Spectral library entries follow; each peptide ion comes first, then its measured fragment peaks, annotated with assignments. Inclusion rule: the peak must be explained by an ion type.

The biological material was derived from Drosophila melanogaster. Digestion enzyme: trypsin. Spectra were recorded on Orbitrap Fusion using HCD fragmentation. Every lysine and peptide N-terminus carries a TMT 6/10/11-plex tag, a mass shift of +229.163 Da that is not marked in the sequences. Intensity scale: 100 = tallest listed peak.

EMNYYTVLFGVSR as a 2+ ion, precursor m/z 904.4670
120.081 11 [imm. F]
136.076 26 [imm. Y]
158.092 13 [y1-NH3]
175.119 45 [y1]
230.170 100 [tag ion]
245.124 22 [y2-NH3]
246.090 6 [internal MN]
261.160 7 [internal LF]
262.151 10 [y2]
318.181 12 [internal LFG]
331.217 47 [a1]
359.212 90 [b1]
401.214 9 [y4-NH3]
409.153 6 [internal MNY]
418.240 18 [y4]
462.258 14 [a2]
490.252 36 [b2]
548.281 9 [y5-NH3]
565.309 15 [y5]
576.301 14 [a3]
604.295 67 [b3]
678.392 21 [y6]
739.364 29 [a4]
767.359 64 [b4]
777.461 17 [y7]
878.509 26 [y8]
895.459 15 [precursor-H2O^2]
895.958 23 [precursor-NH3^2]
902.428 10 [a5]
930.422 41 [b5]
1003.474 6 [a6]
1013.458 37 [b6-H2O]
1031.470 55 [b6]
1041.571 32 [y9]
1102.542 8 [a7]
1112.527 18 [b7-H2O]
1130.537 44 [b7]
1204.635 24 [y10]
1243.621 23 [b8]
1301.656 6 [y11-NH3]
1318.677 27 [y11]
1449.718 35 [y12]
Estimated probability: 99%

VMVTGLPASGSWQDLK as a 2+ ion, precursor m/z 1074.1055
159.091 4 [imm. W]
169.097 2 [internal PA]
230.170 100 [tag ion]
256.129 2 [internal PAS]
301.243 30 [a1]
329.238 52 [b1]
376.275 43 [y1]
400.182 2 [internal PASGS]
432.283 9 [a2]
460.278 63 [b2]
489.359 67 [y2]
531.352 15 [a3]
559.346 41 [b3]
586.260 2 [internal PASGSW]
604.386 18 [y3]
632.399 5 [a4]
642.383 2 [b4-H2O]
660.394 27 [b4]
699.405 10 [b5-H2O]
715.418 4 [y4-NH3]
717.415 75 [b5]
732.444 13 [y4]
802.504 25 [a6]
830.499 47 [b6]
918.522 10 [y5]
998.589 5 [b8]
1005.557 7 [y6]
1062.575 9 [y7]
1085.617 2 [b9]
1149.610 12 [y8]
1220.651 7 [y9]
1229.672 2 [b11]
1299.686 2 [y10-H2O]
1317.697 42 [y10]
1487.800 7 [y12]
1588.849 5 [y13]
1589.850 5 [y13 iso1]
1658.835 4 [b14]
1818.959 3 [y15]
Estimated probability: 99%

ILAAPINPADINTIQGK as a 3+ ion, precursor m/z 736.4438
141.102 3 [internal AP-CO]
169.097 4 [internal AP]
183.149 4 [internal PI-CO]
198.087 3 [internal NT-H2O]
211.144 3 [internal PI]
212.103 3 [internal NP]
216.098 5 [internal NT]
228.134 2 [internal IN]
230.170 15 [tag ion]
284.124 40 [internal PAD]
311.171 3 [internal INT-H2O]
315.259 5 [a1]
325.187 15 [internal PIN]
329.182 2 [internal INT]
343.254 12 [b1]
376.276 10 [y1]
397.208 3 [internal PADI]
398.167 10 [internal NPAD]
433.297 46 [y2]
456.339 15 [b2]
499.381 2 [a3]
511.251 4 [internal PADIN]
527.376 35 [b3]
543.346 4 [y3-H2O]
544.329 10 [y3-NH3]
561.356 49 [y3]
570.418 4 [a4]
594.845 2 [y9^2]
595.347 3 [y9^2 iso1]
598.413 100 [b4]
608.304 4 [internal PINPAD]
674.440 20 [y4]
695.466 6 [b5]
775.488 12 [y5]
780.555 5 [a6]
808.550 24 [b6]
871.521 3 [y6-H2O]
872.504 5 [y6-NH3]
889.531 14 [y6]
894.599 5 [a7]
922.594 39 [b7]
1002.616 3 [y7]
1100.619 2 [y8-NH3]
1117.642 4 [y8]
1205.710 5 [b10]
1206.714 5 [b10 iso1]
Estimated probability: 99%